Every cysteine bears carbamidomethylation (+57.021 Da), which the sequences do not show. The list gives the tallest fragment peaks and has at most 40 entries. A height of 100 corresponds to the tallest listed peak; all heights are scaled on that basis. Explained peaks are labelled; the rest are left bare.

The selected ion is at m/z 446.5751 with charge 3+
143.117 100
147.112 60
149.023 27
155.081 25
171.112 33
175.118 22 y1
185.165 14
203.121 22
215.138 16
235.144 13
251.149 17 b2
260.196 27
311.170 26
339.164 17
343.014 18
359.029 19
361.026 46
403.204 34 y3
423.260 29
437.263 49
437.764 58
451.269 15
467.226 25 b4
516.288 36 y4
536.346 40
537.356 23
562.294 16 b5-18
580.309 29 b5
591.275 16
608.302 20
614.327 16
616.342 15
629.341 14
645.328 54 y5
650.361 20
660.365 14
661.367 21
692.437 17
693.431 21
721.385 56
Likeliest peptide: LHDTIIEINNR - firm, 99%
Mods: none
Calculated monoisotopic mass: 1336.7099 Da
Error: -4.8 ppm
Bonds covered: 7 of 10
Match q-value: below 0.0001
Observed mass: 1336.703 Da
Order not fixed by the main ion series: L1-H2, D3-T4

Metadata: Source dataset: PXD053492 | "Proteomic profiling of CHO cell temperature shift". Sample origin: Cricetulus griseus. Digest: trypsin. For these measurements the instrument was Orbitrap Eclipse and fragmentation was done by HCD.